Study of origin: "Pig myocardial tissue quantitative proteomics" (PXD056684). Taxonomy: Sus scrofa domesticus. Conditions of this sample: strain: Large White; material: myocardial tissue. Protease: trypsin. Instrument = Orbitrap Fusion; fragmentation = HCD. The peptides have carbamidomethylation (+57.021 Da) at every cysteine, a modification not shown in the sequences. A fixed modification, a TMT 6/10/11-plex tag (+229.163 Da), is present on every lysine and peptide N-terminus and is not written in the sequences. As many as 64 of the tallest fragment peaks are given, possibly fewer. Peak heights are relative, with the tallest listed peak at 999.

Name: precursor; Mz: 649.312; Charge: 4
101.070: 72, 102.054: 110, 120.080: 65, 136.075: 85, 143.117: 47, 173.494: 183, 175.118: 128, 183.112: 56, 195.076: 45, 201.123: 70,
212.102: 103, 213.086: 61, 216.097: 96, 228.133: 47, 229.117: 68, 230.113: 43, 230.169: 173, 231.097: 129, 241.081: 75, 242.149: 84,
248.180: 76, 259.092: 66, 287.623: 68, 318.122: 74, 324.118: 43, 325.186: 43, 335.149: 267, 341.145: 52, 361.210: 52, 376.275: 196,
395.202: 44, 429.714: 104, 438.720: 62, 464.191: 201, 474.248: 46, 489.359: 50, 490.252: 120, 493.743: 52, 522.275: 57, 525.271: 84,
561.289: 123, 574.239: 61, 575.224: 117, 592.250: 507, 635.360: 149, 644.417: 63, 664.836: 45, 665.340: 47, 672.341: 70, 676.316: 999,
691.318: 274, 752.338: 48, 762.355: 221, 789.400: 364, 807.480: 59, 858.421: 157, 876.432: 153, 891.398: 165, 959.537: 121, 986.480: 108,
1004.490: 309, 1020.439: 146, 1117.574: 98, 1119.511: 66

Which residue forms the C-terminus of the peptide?
Arginine, written R.

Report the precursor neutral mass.
2593.219 Da; that is (m/z − 1.00728) times 4.

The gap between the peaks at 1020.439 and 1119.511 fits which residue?
Here the gap is 99.072, a match for valine (V) with its residue mass of 99.068.

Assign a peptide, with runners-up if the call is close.
MEADLSQLQTEVEEAVQECR
Chance of being right: 0.99
Lower-ranked matches: none in contention

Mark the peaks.
b4 at 676.316 | y4 at 592.250 | b5 at 789.400 | b7 at 1004.490 | y5 at 691.318 | y2 at 335.149 | y6 at 762.355 | y3 at 464.191 | tag ion at 230.169 | y7 at 891.398 | b6-H2O at 858.421 | b6 at 876.432 | y8 at 1020.439 | int(TE) at 231.097 | y1 at 175.118 | b3 at 561.289 | b2 at 490.252 | y4-NH3 at 575.224 | imm(E) at 102.054 | b7-H2O at 986.480 | int(QT-H2O) at 212.102 | b8 at 1117.574 | int(SQ) at 216.097 | int(QL) at 242.149 | int(EE-H2O) at 241.081 | y2-NH3 at 318.122 | imm(Q) at 101.070 | int(LS) at 201.123 | y4-H2O(2+) at 287.623 | int(DL) at 229.117 | int(EE) at 259.092 | y9 at 1119.511 | y4-H2O at 574.239 | int(TE-H2O) at 213.086 | int(LS-H2O) at 183.112 | b1 at 361.210 | int(VQ) at 228.133 | int(QT) at 230.113

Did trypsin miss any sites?
No missed sites.

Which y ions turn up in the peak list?
y1, y2, y3, y4, y5, y6, y7, y8 and y9.

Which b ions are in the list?
b1, b2, b3, b4, b5, b6, b7 and b8.